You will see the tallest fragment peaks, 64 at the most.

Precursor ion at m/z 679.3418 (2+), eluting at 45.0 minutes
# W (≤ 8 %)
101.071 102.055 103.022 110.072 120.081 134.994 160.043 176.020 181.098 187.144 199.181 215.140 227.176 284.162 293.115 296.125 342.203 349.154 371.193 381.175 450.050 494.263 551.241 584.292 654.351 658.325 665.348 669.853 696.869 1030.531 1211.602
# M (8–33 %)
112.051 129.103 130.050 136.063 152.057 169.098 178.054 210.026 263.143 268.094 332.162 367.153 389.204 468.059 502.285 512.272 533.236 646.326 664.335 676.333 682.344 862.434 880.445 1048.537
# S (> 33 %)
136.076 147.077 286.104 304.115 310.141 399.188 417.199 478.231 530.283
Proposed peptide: EPSAPSIPTPAYQ
Conf.: 90%
Theoretical neutral mass: 1356.6561 Da
Cleavages seen: 5 of 12
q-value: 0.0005
Source protein: Programmed cell death 6-interacting protein (PDCD6IP, Q8WUM4)
Order not fixed by the main ion series: E1-I7, P8-T9
Annotated peaks: {"101.071": "immonium Q", "102.055": "a1", "130.050": "y1-NH3", "136.076": "immonium Y", "147.077": "y1", "293.115": "y2-NH3", "296.125": "b3-H2O", "310.141": "y2", "332.162": "internal PAY", "381.175": "y3", "478.231": "y4", "654.351": "a7", "658.325": "y6-H2O", "664.335": "b7-H2O", "676.333": "y6", "682.344": "b7", "862.434": "b9-H2O", "880.445": "b9", "1030.531": "b11-H2O", "1048.537": "b11", "1211.602": "b12"}

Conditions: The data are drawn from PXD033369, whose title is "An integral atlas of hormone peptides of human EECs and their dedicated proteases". The material is from Homo sapiens. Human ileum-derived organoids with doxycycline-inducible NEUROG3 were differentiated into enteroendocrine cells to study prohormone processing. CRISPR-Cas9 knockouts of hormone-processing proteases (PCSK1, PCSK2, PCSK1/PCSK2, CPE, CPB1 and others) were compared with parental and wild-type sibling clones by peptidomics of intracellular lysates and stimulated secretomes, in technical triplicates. The sample: genotype: PCSK2 knockout. Cleaved with trypsin. Source instrument: Orbitrap Exploris 480.